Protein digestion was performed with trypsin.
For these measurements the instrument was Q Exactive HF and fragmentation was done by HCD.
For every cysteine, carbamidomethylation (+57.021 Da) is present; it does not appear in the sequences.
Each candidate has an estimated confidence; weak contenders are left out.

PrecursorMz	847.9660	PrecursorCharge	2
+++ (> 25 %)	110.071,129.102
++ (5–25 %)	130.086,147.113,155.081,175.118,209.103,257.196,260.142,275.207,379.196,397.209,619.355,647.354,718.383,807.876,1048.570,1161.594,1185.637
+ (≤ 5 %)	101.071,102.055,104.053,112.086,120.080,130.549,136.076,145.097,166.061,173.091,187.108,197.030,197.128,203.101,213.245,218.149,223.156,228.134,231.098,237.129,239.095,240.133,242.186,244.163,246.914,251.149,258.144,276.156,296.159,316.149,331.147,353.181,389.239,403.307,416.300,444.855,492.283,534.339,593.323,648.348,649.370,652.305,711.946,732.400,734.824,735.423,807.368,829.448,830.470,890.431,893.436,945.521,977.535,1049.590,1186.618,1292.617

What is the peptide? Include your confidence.
* (-17.03)-QIATLHAQVTDMKKK [0.99]

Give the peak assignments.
[(129.102, "y1-H2O"), (110.071, "imm(H)"), (275.207, "y2"), (379.196, "b4-H2O"), (647.354, "b6"), (147.113, "y1"), (397.209, "b4"), (1161.594, "b11"), (718.383, "b7"), (257.196, "y2-H2O"), (1048.570, "y9"), (130.086, "y1-NH3"), (260.142, "int(MK)"), (209.103, "int(HA)"), (619.355, "a6"), (1185.637, "y10"), (155.081, "int(AT-H2O)"), (945.521, "b9"), (649.370, "y5"), (145.097, "int(AT-CO)"), (492.283, "b5-H2O"), (173.091, "int(AT)"), (101.071, "imm(Q)"), (1292.617, "b12"), (296.159, "b3"), (104.053, "imm(M)"), (977.535, "y8"), (534.339, "y4"), (593.323, "y10²⁺"), (251.149, "int(LH)"), (197.128, "a2"), (223.156, "int(LH-CO)"), (403.307, "y3"), (732.400, "y6-H2O"), (316.149, "int(VTD)"), (228.134, "int(QV)")]

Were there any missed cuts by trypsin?
Cleavage did not occur after K13 and K14; the total is 2.

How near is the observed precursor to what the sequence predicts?
We calculate m/z 847.9665, so the error is -0.6 ppm.

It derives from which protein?
Myosin-9 (Myh9, Q8VDD5), residues 1358 to 1372.

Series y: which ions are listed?
y1, y2, y3, y4, y5, y8, y9 and y10.